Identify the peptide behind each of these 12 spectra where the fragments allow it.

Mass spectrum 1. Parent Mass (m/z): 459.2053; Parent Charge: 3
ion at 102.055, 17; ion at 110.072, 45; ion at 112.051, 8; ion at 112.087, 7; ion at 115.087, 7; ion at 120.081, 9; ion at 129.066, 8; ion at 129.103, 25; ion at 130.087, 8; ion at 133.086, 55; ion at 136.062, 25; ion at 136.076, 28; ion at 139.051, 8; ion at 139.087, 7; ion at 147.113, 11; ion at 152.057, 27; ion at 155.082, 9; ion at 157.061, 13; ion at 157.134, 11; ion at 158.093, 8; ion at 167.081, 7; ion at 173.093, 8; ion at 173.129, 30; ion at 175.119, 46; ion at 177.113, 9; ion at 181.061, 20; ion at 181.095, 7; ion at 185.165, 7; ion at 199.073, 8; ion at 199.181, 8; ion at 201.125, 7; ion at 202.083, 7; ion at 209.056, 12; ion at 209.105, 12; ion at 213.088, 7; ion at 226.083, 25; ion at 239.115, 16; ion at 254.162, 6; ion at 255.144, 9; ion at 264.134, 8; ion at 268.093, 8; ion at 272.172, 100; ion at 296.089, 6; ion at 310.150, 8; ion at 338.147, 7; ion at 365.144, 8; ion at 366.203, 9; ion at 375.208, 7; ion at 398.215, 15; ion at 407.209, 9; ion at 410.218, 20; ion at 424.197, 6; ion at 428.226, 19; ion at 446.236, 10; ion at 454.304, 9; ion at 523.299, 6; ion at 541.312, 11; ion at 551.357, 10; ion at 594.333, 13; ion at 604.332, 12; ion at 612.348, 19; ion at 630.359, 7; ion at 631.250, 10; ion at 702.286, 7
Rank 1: ENSPTHALSS[Phospho]PR
Chance of being right: 80%
Close rivals: ENSPTHALS[Phospho]SPR - 15%
Positional isomers that this scan does not fully resolve.
Protein match: S-adenosyl-L-methionine-dependent methyltransferase (NCU08988, Q7S2Y1)
Peak labels (best match): 272.17 = y2, 175.12 = y1, 110.07 = imm. H, 226.08 = b2-H2O, 612.35 = y6-H3PO4, 428.23 = y4-H3PO4, 102.06 = a1, 541.31 = y5-H3PO4, 255.14 = y2-NH3, 158.09 = y1-NH3, 310.15 = int. THA, 112.09 = imm. R-NH3, 375.21 = y7-H3PO4^2+, 254.16 = y2-H2O, 424.20 = y7^2+

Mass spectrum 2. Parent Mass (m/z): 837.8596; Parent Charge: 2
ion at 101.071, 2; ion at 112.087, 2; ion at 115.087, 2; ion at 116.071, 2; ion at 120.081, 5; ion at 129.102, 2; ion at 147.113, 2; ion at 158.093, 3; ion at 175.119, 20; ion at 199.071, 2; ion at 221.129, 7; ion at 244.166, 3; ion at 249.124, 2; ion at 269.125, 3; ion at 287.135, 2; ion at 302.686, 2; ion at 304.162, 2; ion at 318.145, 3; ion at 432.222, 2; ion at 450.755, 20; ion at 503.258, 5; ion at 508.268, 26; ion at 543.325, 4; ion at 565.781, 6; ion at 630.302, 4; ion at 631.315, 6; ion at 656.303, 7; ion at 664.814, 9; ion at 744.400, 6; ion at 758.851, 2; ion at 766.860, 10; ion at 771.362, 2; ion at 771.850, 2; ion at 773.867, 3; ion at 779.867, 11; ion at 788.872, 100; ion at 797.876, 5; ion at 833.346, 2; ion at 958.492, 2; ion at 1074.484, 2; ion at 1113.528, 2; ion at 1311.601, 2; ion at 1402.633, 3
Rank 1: TFS[Phospho]EDDRIQAQER
Chance of being right: 99%
Protein match: Zuotin (NCU03009, Q1K934) | Order taken from the database: T1-F2
Peak labels: 788.87 = prec-H3PO4^2+, 508.27 = y8^2+, 450.76 = y7^2+, 175.12 = y1, 664.81 = y11-H3PO4^2+, 221.13 = a2, 631.32 = y5, 744.40 = y6, 565.78 = y9^2+, 120.08 = imm. F, 503.26 = y4, 630.30 = y10^2+, 1402.63 = b12-H3PO4, 158.09 = y1-NH3, 318.15 = b3-H3PO4, 112.09 = imm. R-NH3, 287.14 = y2-NH3, 249.12 = b2, 432.22 = y3, 101.07 = imm. Q, 304.16 = y2, 1113.53 = y9-NH3, 1074.48 = b9-H3PO4, 833.35 = b7-H3PO4

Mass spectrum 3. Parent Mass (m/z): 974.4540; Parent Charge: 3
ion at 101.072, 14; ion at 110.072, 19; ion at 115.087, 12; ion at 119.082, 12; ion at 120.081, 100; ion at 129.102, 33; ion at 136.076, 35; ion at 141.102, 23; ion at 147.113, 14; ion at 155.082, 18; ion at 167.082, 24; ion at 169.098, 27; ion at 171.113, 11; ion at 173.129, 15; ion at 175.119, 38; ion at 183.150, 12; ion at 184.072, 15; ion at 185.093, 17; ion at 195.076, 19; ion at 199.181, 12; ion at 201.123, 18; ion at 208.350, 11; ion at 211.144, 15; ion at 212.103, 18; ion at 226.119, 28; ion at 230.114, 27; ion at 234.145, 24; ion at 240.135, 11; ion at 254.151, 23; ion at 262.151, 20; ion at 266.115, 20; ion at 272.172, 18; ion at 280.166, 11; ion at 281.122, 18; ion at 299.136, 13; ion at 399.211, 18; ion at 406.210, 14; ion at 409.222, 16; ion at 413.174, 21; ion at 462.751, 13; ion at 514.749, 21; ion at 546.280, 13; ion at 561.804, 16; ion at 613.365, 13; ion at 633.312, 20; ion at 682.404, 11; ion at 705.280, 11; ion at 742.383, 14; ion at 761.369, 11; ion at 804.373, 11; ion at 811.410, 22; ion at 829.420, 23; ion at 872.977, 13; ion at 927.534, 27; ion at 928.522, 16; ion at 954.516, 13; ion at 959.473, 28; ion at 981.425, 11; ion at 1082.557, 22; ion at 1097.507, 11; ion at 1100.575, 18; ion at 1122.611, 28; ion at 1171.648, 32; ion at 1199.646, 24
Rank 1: ERGNTLASIASVPSNNPSS[Phospho]PTQSHFSR
Chance of being right: 80%
Close rivals: ERGNTLASIASVPSNNPS[Phospho]SPTQSHFSR - 5%; other - 15%
Positional isomers that this scan does not fully resolve.
Protein match: RNA binding protein Jsn1 (NCU06199, Q7SBC4)
Peak labels (best match): 120.08 = imm. F, 175.12 = y1, 1171.65 = a12, 959.47 = y8, 1199.65 = b12, 829.42 = b8, 1082.56 = b11-H2O, 811.41 = b8-H2O, 514.75 = y9-H3PO4^2+, 262.15 = y2, 633.31 = y5, 110.07 = imm. H, 1100.58 = b11, 409.22 = y3, 101.07 = imm. Q, 742.38 = b7, 406.21 = b8-H2O^2+, 546.28 = y4, 299.14 = int. PSN, 462.75 = b9-H2O^2+, 761.37 = y6, 981.43 = y18-H2O^2+

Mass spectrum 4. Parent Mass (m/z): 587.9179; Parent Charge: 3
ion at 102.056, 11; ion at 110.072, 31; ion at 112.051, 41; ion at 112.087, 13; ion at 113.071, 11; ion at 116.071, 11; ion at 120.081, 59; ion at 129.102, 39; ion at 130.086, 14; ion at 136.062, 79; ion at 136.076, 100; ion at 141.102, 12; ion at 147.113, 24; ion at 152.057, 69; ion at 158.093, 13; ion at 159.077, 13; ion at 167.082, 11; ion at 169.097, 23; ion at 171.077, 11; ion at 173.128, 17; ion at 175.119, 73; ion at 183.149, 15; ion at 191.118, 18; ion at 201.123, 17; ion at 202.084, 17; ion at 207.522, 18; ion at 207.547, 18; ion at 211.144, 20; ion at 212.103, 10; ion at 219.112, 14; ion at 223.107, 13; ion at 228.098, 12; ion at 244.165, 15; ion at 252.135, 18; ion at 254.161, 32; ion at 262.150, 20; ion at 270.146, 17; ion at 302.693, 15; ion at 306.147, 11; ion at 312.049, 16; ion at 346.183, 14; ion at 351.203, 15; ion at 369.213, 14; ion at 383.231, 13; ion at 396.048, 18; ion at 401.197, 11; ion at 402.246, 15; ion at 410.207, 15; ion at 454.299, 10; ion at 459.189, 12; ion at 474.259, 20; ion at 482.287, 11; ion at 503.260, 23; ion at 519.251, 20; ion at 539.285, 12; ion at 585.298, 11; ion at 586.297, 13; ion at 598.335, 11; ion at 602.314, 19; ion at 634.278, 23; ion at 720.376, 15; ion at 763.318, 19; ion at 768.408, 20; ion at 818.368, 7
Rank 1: RPSVSAGTY[Phospho]EDQESR
Chance of being right: 60%
Close rivals: RPSVSAGT[Phospho]YEDQESR - 30%; RPSVS[Phospho]AGTYEDQESR - 5%
Positional isomers that this scan does not fully resolve.
Protein match: Uncharacterized protein (NCU03681, Q1K809)
Peak labels (best match): 136.08 = imm. Y, 175.12 = y1, 254.16 = b2, 634.28 = y5, 262.15 = y2, 519.25 = y4, 763.32 = y6, 158.09 = y1-NH3, 112.09 = imm. R-NH3, 102.06 = imm. E, 598.34 = b6

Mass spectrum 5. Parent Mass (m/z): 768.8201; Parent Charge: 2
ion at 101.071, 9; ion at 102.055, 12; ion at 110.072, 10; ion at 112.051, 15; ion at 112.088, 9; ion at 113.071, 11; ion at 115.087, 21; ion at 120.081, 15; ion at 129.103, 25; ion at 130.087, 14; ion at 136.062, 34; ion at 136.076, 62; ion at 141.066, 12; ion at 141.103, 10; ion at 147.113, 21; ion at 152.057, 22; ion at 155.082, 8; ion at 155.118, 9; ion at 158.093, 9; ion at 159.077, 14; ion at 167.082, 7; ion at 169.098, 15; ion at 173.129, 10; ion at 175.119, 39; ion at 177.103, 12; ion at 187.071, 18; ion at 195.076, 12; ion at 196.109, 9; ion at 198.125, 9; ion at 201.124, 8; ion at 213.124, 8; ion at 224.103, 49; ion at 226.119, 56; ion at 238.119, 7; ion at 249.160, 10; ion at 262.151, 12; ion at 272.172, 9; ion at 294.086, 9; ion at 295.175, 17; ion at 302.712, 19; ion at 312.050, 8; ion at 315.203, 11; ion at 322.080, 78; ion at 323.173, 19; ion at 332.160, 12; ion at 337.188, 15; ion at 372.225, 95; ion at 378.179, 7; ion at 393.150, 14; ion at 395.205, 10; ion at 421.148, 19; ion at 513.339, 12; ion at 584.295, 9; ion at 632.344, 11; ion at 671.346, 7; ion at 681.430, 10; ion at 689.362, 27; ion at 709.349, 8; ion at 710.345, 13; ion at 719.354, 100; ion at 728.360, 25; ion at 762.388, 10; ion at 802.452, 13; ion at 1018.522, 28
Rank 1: S[Phospho]AT[Phospho]VSELGPYPQK
Chance of being right: 99%
Protein match: Transcription factor MST12 (pp-1, Q1K623) | Order taken from the database: S1-V4, S5-E6, P9-Y10, P11-Q12
Peak labels: 372.23 = y3, 322.08 = b3-H3PO4, 136.08 = imm. Y, 1018.52 = y9, 689.36 = y6, 129.10 = y1-H2O, 147.11 = y1, 421.15 = b4-H3PO4, 130.09 = y1-NH3, 802.45 = y7, 102.06 = imm. E, 141.07 = b2-H3PO4, 632.34 = y5, 101.07 = imm. Q

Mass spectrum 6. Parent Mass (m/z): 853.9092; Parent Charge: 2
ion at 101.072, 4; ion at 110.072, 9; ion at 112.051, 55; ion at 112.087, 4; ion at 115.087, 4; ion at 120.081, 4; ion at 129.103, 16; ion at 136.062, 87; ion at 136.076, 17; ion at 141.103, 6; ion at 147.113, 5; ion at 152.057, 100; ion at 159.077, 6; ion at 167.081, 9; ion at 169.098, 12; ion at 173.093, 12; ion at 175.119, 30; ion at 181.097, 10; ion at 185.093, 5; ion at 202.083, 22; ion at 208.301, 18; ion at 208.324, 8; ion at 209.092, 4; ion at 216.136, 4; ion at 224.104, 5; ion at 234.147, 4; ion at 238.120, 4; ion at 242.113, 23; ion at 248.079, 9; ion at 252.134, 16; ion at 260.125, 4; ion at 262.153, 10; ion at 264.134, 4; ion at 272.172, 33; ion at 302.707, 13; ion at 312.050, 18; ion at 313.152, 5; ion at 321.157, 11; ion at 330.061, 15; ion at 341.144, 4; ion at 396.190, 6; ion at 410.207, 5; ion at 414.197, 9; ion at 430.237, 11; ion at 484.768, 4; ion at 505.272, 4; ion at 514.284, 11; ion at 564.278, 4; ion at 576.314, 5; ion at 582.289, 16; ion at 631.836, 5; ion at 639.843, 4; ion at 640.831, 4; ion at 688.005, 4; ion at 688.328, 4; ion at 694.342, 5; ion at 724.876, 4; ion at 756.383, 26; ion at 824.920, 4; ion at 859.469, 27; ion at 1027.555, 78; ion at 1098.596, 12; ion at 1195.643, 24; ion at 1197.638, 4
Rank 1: TASAT[Phospho]PAPAPSVAGSVSR
Chance of being right: 98%
Protein match: Uncharacterized protein (NCU09846, Q7S0G6) | Order taken from the database: T1-A2, A4-T5, P8-A9, P10-V12, G14-V16
Peak labels: 1027.56 = y11, 175.12 = y1, 859.47 = y9, 1195.64 = y13, 242.11 = b3-H2O, 582.29 = b7-H3PO4, 173.09 = b2, 1098.60 = y12, 514.28 = y11^2+, 430.24 = y9^2+, 262.15 = y2, 414.20 = b5-H3PO4, 313.15 = b4-H2O, 576.31 = y6, 639.84 = y14-H3PO4^2+, 505.27 = y5, 112.09 = imm. R-NH3, 260.13 = b3

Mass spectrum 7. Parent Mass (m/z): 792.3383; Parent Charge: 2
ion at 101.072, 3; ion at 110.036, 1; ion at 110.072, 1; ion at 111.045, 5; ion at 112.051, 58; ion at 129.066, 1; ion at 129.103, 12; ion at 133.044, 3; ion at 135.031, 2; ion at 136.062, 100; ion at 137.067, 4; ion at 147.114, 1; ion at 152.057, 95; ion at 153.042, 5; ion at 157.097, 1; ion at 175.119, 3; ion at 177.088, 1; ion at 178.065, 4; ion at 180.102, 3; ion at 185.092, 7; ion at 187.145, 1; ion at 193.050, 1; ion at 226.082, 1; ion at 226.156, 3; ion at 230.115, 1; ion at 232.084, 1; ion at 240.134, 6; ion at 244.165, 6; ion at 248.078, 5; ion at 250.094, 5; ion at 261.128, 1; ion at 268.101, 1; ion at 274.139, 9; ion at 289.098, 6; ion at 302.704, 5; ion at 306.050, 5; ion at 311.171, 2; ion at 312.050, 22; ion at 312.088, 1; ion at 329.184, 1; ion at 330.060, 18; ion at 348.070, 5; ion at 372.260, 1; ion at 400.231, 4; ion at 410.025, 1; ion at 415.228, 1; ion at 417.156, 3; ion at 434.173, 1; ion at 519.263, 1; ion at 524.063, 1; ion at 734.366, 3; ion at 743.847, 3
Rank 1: C[Carbamidomethyl]QQPGHVQSQC[Carbamidomethyl]PSA
Chance of being right: 90%
Protein match: Zinc knuckle domain-containing protein (NCU08923, Q7S753) | Order taken from the database: C1-Q2, P4-Q10, S13-A14
Peak labels: 274.14 = y3, 289.10 = b2, 133.04 = a1, 417.16 = b3, 101.07 = imm. Q, 434.17 = y4, 177.09 = y2, 110.07 = imm. H

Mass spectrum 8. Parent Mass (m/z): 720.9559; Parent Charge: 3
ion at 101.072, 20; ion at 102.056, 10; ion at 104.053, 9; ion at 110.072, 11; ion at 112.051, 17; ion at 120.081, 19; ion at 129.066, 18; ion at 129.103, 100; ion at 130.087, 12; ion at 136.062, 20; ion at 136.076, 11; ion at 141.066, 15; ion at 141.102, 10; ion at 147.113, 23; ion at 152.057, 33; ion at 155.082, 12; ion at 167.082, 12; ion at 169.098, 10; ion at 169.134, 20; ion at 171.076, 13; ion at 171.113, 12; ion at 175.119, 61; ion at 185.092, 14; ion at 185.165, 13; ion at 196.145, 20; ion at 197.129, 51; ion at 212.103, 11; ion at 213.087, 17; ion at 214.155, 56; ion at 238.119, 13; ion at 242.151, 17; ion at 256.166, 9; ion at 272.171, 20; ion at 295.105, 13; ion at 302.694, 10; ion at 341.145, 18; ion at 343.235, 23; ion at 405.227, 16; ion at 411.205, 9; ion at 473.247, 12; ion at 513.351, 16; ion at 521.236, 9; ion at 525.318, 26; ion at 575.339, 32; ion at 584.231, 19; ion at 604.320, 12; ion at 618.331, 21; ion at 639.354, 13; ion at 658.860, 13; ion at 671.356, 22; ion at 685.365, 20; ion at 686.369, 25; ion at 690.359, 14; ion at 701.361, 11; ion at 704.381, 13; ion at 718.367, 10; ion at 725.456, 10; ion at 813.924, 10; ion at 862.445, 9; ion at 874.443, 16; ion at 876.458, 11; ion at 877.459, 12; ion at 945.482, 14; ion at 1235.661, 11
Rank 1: NRDNDDDDGTAS[Phospho]TEGIMVR
Chance of being right: 65%
Close rivals: NRDNDDDDGTAST[Phospho]EGIMVR - 25%
Positional isomers that this scan does not fully resolve.
Protein match: Rhodopsin domain-containing protein (NCU08718, Q1K8V8)
Peak labels (best match): 175.12 = y1, 575.34 = y5, 686.37 = y6-H2O, 405.23 = y3, 874.44 = y8-H3PO4, 945.48 = y9-H3PO4, 704.38 = y6, 473.25 = y9-H3PO4^2+, 102.06 = imm. E, 104.05 = imm. M

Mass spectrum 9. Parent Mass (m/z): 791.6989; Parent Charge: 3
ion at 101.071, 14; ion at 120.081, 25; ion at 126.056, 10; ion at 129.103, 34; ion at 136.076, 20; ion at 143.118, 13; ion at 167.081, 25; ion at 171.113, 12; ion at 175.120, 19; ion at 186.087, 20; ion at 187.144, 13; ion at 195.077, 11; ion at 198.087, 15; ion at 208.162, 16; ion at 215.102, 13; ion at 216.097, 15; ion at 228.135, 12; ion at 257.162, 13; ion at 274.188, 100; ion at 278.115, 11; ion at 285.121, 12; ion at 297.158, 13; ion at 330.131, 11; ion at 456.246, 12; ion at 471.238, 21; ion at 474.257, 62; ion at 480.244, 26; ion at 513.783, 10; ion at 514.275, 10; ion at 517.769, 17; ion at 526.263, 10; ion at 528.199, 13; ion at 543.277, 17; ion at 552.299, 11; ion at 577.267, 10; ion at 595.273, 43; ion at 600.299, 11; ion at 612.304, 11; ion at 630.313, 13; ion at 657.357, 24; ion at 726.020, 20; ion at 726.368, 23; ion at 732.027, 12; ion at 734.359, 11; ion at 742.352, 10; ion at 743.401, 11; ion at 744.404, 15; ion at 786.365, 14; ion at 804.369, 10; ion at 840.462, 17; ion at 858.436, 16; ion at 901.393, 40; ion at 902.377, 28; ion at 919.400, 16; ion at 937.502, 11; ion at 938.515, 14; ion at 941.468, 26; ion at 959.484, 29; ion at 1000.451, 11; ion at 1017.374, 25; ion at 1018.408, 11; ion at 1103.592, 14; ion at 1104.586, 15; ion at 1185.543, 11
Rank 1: KADQTLSNTLGGAVDSSSS[Phospho]PTEK
Chance of being right: 80%
Close rivals: KADQTLSNTLGGAVDSSS[Phospho]SPTEK - 5%; other - 15%
Positional isomers that this scan does not fully resolve.
Protein match: Mechanosensitive ion channel protein (stk-55, Q1K8H2)
Peak labels (best match): 474.26 = y4, 129.10 = y1-H2O, 959.48 = b9, 480.24 = b9^2+, 941.47 = b9-H2O, 1017.37 = y9, 657.36 = b6, 471.24 = b9-H2O^2+, 186.09 = int. GGA, 543.28 = y5-H3PO4, 919.40 = y9-H3PO4, 858.44 = b8, 101.07 = imm. Q, 297.16 = b3-H2O, 630.31 = y6-H3PO4, 456.25 = y4-H2O, 228.14 = int. LGG, 804.37 = y8-H3PO4, 526.26 = b5-H2O

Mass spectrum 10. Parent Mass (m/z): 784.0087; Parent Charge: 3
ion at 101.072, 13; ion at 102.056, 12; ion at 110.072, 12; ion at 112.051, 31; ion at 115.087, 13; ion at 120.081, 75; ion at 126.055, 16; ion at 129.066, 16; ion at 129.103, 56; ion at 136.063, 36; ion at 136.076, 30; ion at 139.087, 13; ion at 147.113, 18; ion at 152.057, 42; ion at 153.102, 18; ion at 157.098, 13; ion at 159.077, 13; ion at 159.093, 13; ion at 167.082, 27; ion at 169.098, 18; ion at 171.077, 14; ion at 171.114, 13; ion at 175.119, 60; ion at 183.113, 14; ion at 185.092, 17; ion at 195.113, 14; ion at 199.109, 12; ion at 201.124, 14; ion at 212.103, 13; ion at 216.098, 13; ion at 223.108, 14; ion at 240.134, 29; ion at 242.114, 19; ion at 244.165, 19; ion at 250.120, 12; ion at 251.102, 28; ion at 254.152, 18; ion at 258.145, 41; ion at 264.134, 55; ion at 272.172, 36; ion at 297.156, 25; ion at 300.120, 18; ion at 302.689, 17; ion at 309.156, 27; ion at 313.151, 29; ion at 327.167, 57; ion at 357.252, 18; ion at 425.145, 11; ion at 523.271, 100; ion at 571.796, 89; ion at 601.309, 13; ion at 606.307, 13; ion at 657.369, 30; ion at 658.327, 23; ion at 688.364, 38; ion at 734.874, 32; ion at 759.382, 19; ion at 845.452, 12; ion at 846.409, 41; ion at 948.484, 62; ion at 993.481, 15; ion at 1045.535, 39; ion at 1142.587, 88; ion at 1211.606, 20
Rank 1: GASPSDFGT[Phospho]PTSATFSTGQNSPR
Chance of being right: 30%
Close rivals: GASPSDFGTPTS[Phospho]ATFSTGQNSPR - 20%; GASPSDFGTPTSAT[Phospho]FSTGQNSPR - 20%; GASPSDFGTPT[Phospho]SATFSTGQNSPR - 10%; other - 20%
Positional isomers that this scan does not fully resolve.
Peak labels (best match): 120.08 = imm. F, 175.12 = y1, 846.41 = y8, 272.17 = y2, 313.15 = b4, 658.33 = y6, 759.38 = y7, 129.07 = b2, 993.48 = y9, 101.07 = a2, 601.31 = y5, 216.10 = b3

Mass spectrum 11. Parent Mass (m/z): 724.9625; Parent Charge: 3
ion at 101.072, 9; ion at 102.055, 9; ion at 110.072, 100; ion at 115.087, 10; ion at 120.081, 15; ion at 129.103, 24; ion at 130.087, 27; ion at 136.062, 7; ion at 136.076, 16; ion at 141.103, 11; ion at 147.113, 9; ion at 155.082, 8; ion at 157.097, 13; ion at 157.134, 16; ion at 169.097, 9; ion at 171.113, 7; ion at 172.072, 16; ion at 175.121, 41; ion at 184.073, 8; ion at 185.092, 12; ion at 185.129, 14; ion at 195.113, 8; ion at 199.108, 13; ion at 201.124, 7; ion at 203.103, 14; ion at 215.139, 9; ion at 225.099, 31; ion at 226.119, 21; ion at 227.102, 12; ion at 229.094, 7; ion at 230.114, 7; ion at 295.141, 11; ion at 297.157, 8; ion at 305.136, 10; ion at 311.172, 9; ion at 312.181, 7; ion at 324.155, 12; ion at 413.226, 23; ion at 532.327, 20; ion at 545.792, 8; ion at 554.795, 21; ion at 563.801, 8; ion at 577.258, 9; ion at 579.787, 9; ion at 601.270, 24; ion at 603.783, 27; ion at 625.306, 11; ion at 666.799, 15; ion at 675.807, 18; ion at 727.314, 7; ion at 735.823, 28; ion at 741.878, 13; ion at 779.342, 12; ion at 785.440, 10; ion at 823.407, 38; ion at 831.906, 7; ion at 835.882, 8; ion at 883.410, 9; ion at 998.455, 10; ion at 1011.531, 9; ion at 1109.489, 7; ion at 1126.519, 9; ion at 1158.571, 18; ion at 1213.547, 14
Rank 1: TTSDLSPGDYS[Phospho]AGEEDRHR
Chance of being right: 90%
Protein match: Uncharacterized protein (NCU11236, A7UW48) | Order taken from the database: S3-R17
Peak labels: 110.07 = imm. H, 175.12 = y1, 735.82 = y13-H3PO4^2+, 601.27 = y10-H3PO4^2+, 136.08 = imm. Y, 203.10 = b2, 779.34 = y14-H3PO4^2+, 185.09 = b2-H2O, 102.06 = imm. E, 835.88 = y15-H3PO4^2+, 312.18 = y2

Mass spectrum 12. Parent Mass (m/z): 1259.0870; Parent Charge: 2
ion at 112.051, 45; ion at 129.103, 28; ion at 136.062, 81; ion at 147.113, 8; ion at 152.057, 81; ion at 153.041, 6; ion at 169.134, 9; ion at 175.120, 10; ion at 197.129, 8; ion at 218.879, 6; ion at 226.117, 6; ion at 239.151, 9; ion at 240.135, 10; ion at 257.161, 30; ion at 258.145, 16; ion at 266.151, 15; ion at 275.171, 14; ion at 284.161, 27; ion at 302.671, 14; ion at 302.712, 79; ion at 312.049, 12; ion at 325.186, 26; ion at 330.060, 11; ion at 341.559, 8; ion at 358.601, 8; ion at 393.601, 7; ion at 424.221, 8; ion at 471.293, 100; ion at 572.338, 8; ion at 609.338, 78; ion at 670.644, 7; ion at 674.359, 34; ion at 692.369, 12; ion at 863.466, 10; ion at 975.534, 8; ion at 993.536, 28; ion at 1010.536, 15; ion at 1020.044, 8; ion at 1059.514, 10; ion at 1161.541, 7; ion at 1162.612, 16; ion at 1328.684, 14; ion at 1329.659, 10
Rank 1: TS[Phospho]LPPASAGKTPS[Phospho]PTTYQTPVQK
Chance of being right: 40%
Close rivals: T[Phospho]SLPPASAGKTPS[Phospho]PTTYQTPVQK - 35%; TSLPPASAGKT[Phospho]PS[Phospho]PTTYQTPVQK - 10%; other - 15%
Positional isomers that this scan does not fully resolve.
Protein match: Coronin (crn, Q7RXM4)
Peak labels (best match): 471.29 = y4, 257.16 = y2-H2O, 993.54 = b11-H3PO4, 129.10 = y1-H2O, 284.16 = b3-H3PO4, 325.19 = int. PVQ, 258.15 = y2-NH3, 1162.61 = y10, 266.15 = int. PPA, 275.17 = y2, 1328.68 = y12-H3PO4, 863.47 = y7, 1059.51 = y20-H2O^2+, 424.22 = int. PPASA, 572.34 = y5, 147.11 = y1

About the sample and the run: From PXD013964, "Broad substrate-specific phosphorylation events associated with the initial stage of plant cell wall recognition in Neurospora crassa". The sample is from Neurospora crassa. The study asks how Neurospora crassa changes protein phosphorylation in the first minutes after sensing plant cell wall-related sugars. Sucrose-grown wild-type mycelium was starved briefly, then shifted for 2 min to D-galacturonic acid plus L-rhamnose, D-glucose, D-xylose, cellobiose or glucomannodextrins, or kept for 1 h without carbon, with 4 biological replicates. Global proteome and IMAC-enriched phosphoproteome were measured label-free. Enzymatic digestion was performed using trypsin. The experiment used Q Exactive as its mass spectrometer.